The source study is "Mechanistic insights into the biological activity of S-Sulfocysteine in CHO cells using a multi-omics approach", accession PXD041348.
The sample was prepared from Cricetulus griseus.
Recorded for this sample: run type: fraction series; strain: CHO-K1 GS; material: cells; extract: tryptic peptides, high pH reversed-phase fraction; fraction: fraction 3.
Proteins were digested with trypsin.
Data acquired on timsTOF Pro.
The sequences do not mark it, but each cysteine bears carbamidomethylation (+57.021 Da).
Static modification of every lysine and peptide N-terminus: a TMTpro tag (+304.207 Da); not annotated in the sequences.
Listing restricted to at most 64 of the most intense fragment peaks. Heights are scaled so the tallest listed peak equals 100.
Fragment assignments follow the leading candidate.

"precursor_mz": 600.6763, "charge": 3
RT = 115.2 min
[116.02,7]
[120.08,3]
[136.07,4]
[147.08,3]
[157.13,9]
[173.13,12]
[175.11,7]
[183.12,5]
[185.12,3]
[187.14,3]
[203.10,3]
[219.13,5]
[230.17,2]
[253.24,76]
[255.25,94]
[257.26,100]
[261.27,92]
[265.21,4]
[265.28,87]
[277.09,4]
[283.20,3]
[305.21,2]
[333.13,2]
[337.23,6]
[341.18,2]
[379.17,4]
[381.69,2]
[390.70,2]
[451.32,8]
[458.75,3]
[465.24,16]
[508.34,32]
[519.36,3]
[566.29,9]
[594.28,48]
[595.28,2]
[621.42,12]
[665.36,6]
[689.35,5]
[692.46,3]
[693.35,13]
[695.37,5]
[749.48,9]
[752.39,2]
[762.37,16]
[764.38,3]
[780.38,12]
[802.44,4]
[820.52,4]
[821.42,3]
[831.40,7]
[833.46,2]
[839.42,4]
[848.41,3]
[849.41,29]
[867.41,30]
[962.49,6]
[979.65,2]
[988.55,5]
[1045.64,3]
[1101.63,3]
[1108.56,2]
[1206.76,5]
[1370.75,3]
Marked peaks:
y1 451.32
b1 465.24
y2 508.34
a2 566.29
b2 594.28
y3 621.42
a3 665.36
y4 692.46
b3 693.35
y5 749.48
a4 752.39
b4-18 762.37
b4 780.38
y6 820.52
a5 839.42
b5-18 849.41
b5 867.41
b6-18 962.49
b8 1108.56
Putative peptide: CEVSSLAGALGK
Confidence in the match: 0.99
Other candidates: none
PTMs: only the fixed ones | Molecular formula: C65[13C]14H136N16[15N]4O24S | Calculated monoisotopic mass: 1799.0108 Da | Error: -2.1 ppm | Bond coverage: 11 of 11 | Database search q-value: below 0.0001 | From protein: Nucleolar protein 11 isoform X5 (Nol11, A0A9J7GB79) | Protein positions: 342-353 | Protein's organism: Cricetulus griseus | Neutral mass: 1799.007 Da | Residues whose order the peaks leave open: none